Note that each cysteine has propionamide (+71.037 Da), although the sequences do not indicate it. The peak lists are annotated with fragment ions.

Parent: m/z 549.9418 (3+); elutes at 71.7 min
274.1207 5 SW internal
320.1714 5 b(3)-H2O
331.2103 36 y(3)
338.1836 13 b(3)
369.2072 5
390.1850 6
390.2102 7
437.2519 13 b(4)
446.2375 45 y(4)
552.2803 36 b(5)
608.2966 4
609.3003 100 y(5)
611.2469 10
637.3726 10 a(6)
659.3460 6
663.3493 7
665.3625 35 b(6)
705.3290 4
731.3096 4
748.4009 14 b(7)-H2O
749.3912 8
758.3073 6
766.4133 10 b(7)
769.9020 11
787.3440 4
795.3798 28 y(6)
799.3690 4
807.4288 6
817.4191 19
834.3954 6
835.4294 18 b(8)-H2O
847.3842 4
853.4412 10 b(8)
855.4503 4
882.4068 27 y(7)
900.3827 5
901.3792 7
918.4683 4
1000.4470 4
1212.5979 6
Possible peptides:
1) SLHVDITSWYDGVR	0.99
Modified residues: none | Elemental formula: C74H110N20O23 | Error: -1.0 ppm | Matched intensity: 73% | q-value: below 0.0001 | Source protein: Dihydropyrimidinase-related protein 1 (CRMP1, Q14194) | Precursor neutral mass: 1646.804 Da | Cleavage: one end was not made by the enzyme | Residues whose order the peaks leave open: S1-H3, G12-R14

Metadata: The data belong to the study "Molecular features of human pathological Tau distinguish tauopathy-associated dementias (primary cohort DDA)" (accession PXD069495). The material is from Homo sapiens. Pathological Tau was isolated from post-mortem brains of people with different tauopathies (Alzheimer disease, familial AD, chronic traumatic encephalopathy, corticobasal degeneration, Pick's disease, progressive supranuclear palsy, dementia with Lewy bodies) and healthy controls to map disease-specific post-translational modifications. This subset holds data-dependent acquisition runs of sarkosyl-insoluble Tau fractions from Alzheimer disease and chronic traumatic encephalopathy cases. Conditions of this sample: material: cerebral cortex; clinical group: chronic traumatic encephalopathy; extract: sarkosyl-insoluble fraction. The sample was digested using trypsin. What were the spectra measured on? timsTOF Pro.